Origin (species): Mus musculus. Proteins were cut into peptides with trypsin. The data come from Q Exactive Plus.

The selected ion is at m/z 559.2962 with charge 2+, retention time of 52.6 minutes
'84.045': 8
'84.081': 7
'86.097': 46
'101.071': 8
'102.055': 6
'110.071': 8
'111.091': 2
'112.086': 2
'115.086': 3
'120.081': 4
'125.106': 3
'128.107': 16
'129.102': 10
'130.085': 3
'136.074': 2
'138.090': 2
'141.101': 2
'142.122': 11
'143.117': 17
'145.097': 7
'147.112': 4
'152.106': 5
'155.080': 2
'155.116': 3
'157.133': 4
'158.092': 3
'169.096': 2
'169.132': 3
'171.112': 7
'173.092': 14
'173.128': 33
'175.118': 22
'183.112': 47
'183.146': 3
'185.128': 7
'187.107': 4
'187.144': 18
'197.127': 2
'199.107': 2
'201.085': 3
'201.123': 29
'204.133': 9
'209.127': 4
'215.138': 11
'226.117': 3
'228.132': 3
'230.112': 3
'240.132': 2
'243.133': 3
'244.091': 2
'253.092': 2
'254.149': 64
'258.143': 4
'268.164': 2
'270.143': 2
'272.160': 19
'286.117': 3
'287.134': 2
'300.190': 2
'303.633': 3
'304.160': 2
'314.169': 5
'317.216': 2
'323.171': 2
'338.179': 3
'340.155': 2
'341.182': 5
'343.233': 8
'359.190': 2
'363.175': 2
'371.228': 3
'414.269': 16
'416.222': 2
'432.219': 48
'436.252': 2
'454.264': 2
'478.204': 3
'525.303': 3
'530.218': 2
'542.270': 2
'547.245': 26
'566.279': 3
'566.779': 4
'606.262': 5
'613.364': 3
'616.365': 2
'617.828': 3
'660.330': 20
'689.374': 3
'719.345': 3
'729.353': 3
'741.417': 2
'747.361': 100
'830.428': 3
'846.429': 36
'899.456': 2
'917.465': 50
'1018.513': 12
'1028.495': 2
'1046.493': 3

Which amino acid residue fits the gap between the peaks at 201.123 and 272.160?
Measured gap 71.037 versus residue mass 71.037: a match to alanine (A).

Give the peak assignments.
* 84.05 = imm. E-18
* 86.10 = imm. L/I
* 102.06 = imm. E
* 112.09 = imm. R-17
* 143.12 = int(AV-28)
* 145.10 = int(TA-28)
* 155.08 = int(TA-18)
* 158.09 = y(1)-17
* 169.10 = int(VS-18)
* 171.11 = int(AV)
* 173.09 = int(TA)
* 173.13 = a(2)
* 175.12 = y(1)
* 183.11 = b(2)-18
* 187.11 = int(VS)
* 201.09 = int(AE)
* 201.12 = b(2)
* 240.13 = int(AVS-18)
* 244.09 = int(DGA)
* 254.15 = b(3)-18
* 258.14 = int(AVS)
* 272.16 = b(3)
* 287.13 = y(2)-17
* 300.19 = int(VSI)
* 304.16 = y(2)
* 343.23 = a(4)
* 359.19 = int(TAVS)
* 371.23 = b(4)
* 432.22 = y(4)
* 530.22 = y(5)-17
* 547.25 = y(5)
* 660.33 = y(6)
* 729.35 = y(7)-18
* 747.36 = y(7)
* 846.43 = y(8)
* 899.46 = y(9)-18
* 917.47 = y(9)
* 1018.51 = y(10)

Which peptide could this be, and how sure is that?
VTAVSIDGAER
Estimated confidence: 99%